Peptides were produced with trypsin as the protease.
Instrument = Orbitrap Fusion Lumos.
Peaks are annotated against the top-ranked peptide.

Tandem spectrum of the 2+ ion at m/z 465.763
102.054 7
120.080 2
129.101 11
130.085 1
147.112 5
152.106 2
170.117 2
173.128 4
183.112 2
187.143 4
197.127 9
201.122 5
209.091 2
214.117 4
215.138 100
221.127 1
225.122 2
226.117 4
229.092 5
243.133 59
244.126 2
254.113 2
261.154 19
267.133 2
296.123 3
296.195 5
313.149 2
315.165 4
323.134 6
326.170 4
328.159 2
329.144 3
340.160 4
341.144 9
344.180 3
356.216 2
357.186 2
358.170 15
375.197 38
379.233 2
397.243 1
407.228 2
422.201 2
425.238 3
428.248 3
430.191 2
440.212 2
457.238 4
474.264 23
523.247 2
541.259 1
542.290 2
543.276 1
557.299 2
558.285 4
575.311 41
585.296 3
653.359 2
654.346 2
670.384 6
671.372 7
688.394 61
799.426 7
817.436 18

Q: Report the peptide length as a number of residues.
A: 8 amino acid residues.

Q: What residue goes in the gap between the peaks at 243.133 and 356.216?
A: The interval measures 113.083 and matches leucine or isoleucine (L/I), residue mass 113.084.

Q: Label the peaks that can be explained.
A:
- E immonium, 102.054
- y1-H2O, 129.101
- y1-NH3, 130.085
- y1, 147.112
- int. TV-CO, 173.128
- int. TV-H2O, 183.112
- int. TV, 201.122
- int. VN, 214.117
- a2, 215.138
- b2-H2O, 225.122
- int. NN, 229.092
- b2, 243.133
- y2-NH3, 244.126
- y2, 261.154
- int. TVN, 315.165
- int. ELT-H2O, 326.170
- int. VNN, 328.159
- int. ELT, 344.180
- b3, 356.216
- y3-H2O, 357.186
- y3-NH3, 358.170
- y3, 375.197
- int. LTVN, 428.248
- y4-NH3, 457.238
- y4, 474.264
- y5-H2O, 557.299
- y5-NH3, 558.285
- y5, 575.311
- y6-NH3, 671.372
- y6, 688.394
- y7-H2O, 799.426
- y7, 817.436

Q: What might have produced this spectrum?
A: LELTVNNK
Confidence in the match: 99%